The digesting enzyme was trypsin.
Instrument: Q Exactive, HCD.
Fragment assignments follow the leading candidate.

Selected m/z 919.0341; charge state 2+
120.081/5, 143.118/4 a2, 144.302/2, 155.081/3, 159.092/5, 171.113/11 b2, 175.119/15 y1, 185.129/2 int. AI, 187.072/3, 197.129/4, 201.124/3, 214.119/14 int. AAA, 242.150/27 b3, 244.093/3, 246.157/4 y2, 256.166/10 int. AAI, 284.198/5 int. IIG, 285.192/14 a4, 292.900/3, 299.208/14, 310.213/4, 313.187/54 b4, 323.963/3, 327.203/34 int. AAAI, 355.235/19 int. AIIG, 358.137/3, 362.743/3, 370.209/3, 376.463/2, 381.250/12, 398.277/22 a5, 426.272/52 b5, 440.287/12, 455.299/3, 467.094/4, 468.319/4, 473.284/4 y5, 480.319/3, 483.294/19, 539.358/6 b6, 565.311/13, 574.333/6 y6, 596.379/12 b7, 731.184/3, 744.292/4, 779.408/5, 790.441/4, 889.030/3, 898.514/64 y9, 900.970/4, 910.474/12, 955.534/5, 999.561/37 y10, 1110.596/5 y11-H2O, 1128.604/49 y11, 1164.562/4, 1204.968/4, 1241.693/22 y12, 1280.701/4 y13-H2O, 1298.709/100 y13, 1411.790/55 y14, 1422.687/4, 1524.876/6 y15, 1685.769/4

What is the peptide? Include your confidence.
VAAAIIGLETPNLTGGIAR
Certainty: 0.99
Close rivals: none close